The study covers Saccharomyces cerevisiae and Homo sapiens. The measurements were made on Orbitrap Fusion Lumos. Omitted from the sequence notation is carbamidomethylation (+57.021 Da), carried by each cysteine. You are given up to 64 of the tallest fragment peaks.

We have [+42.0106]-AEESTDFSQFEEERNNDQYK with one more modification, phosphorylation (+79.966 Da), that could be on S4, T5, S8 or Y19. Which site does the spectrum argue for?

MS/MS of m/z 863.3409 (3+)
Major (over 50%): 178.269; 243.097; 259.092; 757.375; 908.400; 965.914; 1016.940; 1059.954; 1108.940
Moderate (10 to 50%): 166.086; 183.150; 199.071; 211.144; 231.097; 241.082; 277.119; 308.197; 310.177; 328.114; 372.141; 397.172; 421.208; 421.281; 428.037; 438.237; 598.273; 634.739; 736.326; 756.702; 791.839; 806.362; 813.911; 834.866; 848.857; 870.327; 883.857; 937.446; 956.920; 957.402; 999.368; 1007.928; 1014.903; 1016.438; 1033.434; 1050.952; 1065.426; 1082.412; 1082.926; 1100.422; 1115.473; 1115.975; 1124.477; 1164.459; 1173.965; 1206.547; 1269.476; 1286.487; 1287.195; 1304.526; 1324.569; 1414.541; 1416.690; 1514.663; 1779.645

Supporting ion data: y13++ at 883.857, y14++ at 957.402 and y15++ at 1014.903. Fit: S8, not T5. Modification at S8 explains y13++ at 883.857, y14++ at 957.402 and y16++ at 1065.426; modification at S4 does not. Modification at S8 explains y2+ at 310.177, y9++ at 598.273 and y11++ at 736.326; modification at Y19 does not. The modified residue is S8: [+42.0106]-AEESTDFS[+79.9663]QFEEERNNDQYK.

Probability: 99%
Fragment matches:
y2+ +YK 310.177
y3+ +Q 438.237
y7+ 937.446
y9++ +EE 598.273
y10+ +E 1324.569
y11++ +F 736.326
y13++ +S[+79.9663]Q 883.857
y14++ +F 957.402
y15++ +D 1014.903
y16++ +T 1065.426
y17++ +S 1108.940
b2+ +[+42.0106]-AE 243.097
b3+ +E 372.141
y3-NH3+ 421.208
y12-NH3++ 791.839
y13-H3PO4++ 834.866
y14-H3PO4++ 908.400
y15-H3PO4++ 965.914
y16-H3PO4++ 1016.438
y17-H3PO4++ 1059.954
y17-NH3++ 1100.422
y18-H3PO4++ 1124.477
y18-H2O++ 1164.459
int EE-CO 231.097
int EE-H2O 241.082
int EE 259.092
int FE 277.119
y16-H3PO4++ iso1 1016.940